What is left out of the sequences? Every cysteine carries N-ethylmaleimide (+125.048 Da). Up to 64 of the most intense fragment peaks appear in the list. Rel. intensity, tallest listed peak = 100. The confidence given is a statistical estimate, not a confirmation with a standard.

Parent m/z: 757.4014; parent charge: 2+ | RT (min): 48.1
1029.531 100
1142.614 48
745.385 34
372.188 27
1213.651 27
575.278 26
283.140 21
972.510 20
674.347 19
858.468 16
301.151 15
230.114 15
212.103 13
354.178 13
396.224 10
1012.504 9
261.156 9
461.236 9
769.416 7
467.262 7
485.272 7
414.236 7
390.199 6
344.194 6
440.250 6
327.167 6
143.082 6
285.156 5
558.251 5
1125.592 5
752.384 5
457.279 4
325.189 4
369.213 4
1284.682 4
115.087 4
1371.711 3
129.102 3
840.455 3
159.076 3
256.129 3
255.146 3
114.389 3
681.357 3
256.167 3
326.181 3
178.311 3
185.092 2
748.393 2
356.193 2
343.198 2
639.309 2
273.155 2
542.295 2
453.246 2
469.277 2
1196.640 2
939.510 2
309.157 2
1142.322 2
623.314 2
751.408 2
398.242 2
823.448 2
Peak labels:
| m/z | ion |
|---|---|
| 261.16 | y2 |
| 390.20 | y3 |
| 461.24 | y4 |
| 575.28 | y5 |
| 674.35 | y6 |
| 745.39 | y7 |
| 858.47 | y8 |
| 972.51 | y9 |
| 1029.53 | y10 |
| 1142.61 | y11 |
| 1213.65 | y12 |
| 1284.68 | y13 |
| 1371.71 | y14 |
| 143.08 | b2 |
| 230.11 | b3 |
| 301.15 | b4 |
| 372.19 | b5 |
| 485.27 | b6 |
| 542.30 | b7 |
| 769.42 | b9 |
| 840.46 | b10 |
| 129.10 | y1-H2O |
| 558.25 | y5-NH3 |
| 1012.50 | y10-NH3 |
| 1125.59 | y11-NH3 |
| 1196.64 | y12-NH3 |
| 212.10 | b3-H2O |
| 283.14 | b4-H2O |
| 354.18 | b5-H2O |
| 467.26 | b6-H2O |
| 639.31 | b8-NH3 |
| 751.41 | b9-H2O |
| 115.09 | a2 |
| 273.16 | a4 |
| 344.19 | a5 |
| 457.28 | a6 |
| 748.39 | prec-H2O²⁺ |
| 159.08 | internal AS |
| 256.17 | internal AAL |
| 285.16 | internal LGN |
| 343.20 | internal SAAL |
| 356.19 | internal ALGN |
| 398.24 | internal LGNL |
Match: AASAALGNLAVNAENK 99%
Molecular formula: C63H108N20O23 | Theoretical neutral mass: 1512.7896 Da | Intensity explained: 87% | Cleavages seen: 13 of 15 | Precursor neutral mass: 1512.788 Da

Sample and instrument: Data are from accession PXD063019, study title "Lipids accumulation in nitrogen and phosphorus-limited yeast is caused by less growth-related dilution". Species in the dataset: Yarrowia lipolytica and Rhodotorula toruloides. The sample: strain: IFO0880; material: cells; method: label-free data-dependent acquisition, Orbitrap Fusion Lumos. The enzyme used for digestion was trypsin. The data were collected using HCD fragmentation.